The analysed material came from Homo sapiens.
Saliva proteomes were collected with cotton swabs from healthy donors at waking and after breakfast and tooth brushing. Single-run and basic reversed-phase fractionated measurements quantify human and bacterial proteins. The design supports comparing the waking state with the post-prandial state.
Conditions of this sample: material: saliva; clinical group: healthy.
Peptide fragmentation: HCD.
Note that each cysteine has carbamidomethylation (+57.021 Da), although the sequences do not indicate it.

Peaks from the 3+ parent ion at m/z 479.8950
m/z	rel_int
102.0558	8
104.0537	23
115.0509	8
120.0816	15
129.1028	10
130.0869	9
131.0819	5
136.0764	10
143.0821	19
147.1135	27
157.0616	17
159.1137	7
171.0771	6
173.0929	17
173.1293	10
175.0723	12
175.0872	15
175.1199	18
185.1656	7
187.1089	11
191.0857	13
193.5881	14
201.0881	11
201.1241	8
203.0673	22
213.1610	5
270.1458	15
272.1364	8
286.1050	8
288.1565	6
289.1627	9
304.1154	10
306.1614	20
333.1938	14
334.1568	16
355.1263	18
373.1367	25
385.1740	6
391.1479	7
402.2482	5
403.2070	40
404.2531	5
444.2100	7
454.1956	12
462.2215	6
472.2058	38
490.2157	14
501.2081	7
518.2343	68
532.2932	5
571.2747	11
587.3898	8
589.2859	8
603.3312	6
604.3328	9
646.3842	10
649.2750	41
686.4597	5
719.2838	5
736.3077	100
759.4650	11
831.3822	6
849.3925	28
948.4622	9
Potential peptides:
#1 SDTSVVLSMDNNR, probability 0.99
Calculated mass: 1436.6566 Da; Mass error: +4.6 ppm; Share of listed intensity explained: 62%
Explained peaks: 104.05 imm. M | 159.11 internal-SV-CO | 173.13 internal-LS-CO | 175.07 a2 | 175.12 y1 | 185.17 internal-VL-CO | 187.11 internal-SV | 201.12 internal-LS | 203.07 b2 | 213.16 internal-VL | 270.15 internal-TSV-H2O | 272.14 y2-NH3 | 286.11 b3-H2O | 288.16 internal-TSV | 289.16 y2 | 304.12 b3 | 373.14 b4-H2O | 391.15 b4 | 403.21 y3 | 462.22 a5 | 472.21 b5-H2O | 490.22 b5 | 501.21 y4-NH3 | 518.23 y4 | 571.27 b6-H2O | 589.29 b6 | 649.28 y5 | 719.28 y6-NH3 | 736.31 y6 | 831.38 y7-H2O | 849.39 y7 | 948.46 y8